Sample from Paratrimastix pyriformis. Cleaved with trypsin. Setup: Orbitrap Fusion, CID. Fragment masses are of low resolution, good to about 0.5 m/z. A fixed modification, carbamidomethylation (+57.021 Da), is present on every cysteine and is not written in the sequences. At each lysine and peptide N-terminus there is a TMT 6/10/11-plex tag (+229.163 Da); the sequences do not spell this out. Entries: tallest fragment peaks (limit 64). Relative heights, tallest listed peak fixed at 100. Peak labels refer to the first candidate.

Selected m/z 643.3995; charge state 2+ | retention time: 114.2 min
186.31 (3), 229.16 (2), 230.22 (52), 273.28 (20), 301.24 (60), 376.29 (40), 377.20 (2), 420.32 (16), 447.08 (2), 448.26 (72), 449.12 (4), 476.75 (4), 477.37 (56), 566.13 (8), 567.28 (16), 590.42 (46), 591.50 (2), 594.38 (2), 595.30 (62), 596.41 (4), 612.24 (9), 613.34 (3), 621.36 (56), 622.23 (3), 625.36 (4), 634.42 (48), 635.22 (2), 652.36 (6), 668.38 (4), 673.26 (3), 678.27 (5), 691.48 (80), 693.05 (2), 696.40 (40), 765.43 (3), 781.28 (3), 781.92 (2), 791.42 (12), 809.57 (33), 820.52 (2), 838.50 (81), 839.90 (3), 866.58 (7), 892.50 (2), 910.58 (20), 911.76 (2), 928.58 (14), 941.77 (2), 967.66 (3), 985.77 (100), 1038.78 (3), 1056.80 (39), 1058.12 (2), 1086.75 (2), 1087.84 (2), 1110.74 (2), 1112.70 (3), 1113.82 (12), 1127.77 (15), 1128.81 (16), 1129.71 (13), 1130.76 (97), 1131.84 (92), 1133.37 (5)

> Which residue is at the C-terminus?
Lysine, symbol K.

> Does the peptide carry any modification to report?
None.

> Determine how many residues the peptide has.
The peptide is 7 residues long.

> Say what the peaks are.
a1 = 273.28, b1 = 301.24, y1 = 376.29, y1 M+1 = 377.20, a2 = 420.32, b2 = 448.26, b2 M+1 = 449.12, y2 = 477.37, a3 = 567.28, y3 = 590.42, y3 M+1 = 591.50, b3 = 595.30, b3 M+1 = 596.41, precursor-H2O++ = 634.42, a4 = 668.38, y4 = 691.48, b4 = 696.40, b5-H2O = 791.42, b5 = 809.57, y5-H2O = 820.52, y5 = 838.50, b6-H2O = 892.50, b6 = 910.58, b6 M+1 = 911.76, y6-H2O = 967.66, y6 = 985.77

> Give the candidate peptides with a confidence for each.
AFFTLTK - 0.99

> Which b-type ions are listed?
b1, b2, b3, b4, b5 and b6.

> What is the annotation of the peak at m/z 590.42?
The peak at m/z 590.42 is the ion y3, which here means the last 3 residues (LTK), charge 1+.